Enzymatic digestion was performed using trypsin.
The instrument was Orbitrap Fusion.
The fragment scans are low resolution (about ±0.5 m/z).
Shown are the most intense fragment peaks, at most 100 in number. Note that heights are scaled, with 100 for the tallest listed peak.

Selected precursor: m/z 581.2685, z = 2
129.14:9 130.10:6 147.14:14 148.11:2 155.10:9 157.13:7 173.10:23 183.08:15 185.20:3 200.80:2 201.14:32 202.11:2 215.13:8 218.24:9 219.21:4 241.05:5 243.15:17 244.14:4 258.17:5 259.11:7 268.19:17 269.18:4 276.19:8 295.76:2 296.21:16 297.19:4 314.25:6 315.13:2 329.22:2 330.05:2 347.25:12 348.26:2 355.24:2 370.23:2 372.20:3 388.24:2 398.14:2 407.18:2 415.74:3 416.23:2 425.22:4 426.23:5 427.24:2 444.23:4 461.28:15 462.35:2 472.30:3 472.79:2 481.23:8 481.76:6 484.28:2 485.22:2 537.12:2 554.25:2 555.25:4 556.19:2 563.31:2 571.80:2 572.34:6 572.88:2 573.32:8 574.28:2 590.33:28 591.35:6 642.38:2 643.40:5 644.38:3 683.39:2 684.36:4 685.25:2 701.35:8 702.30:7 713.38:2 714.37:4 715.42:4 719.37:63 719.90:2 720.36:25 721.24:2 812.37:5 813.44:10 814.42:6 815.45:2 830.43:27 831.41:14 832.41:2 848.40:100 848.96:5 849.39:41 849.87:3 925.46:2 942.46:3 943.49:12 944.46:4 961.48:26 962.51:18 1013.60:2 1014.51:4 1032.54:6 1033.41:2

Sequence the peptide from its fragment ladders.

Precursor m/z 581.2685, charge 2+, neutral mass 1160.522 Da.

y series, read from the C-terminus, beginning at water plus a proton (19.018):
y1 147.14: +128.12 = K/Q
y2 276.19: +129.05 = E
y3 347.25: +71.06 = A
y4 461.28: +114.03 = N
y5 590.33: +129.05 = E
y6 719.37: +129.04 = E
y7 848.40: +129.03 = E
y8 961.48: +113.08 = L/I
y9 1032.54: +71.06 = A
End of the y ladder to MH+: 128.99 = E

b ions, from the N-terminus, starting at a proton (1.007):
b2 201.14: +200.13 = possibly A + E, or L/I + S, or T + V (order not shown)
b3 314.25: +113.11 = L/I

The peptide EAIEEENAEK is the match, with a theoretical mass of 1160.520 Da. Telling L from I or K from Q takes more than these masses.

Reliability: 99%
Interpreted peaks:
129.14	y1-H2O
147.14	y1
173.10	a2
183.08	b2-H2O
201.14	b2
258.17	y2-H2O
276.19	y2
296.21	b3-H2O
314.25	b3
329.22	y3-H2O
347.25	y3
425.22	b4-H2O
444.23	y4-NH3
461.28	y4
462.35	y4 isotope
554.25	b5-H2O
573.32	y5-NH3
574.28	y5-NH3 isotope
590.33	y5
591.35	y5 isotope
719.37	y6
830.43	y7-H2O
848.40	y7
943.49	y8-H2O
961.48	y8
962.51	y8 isotope
1014.51	y9-H2O
1032.54	y9
1033.41	y9 isotope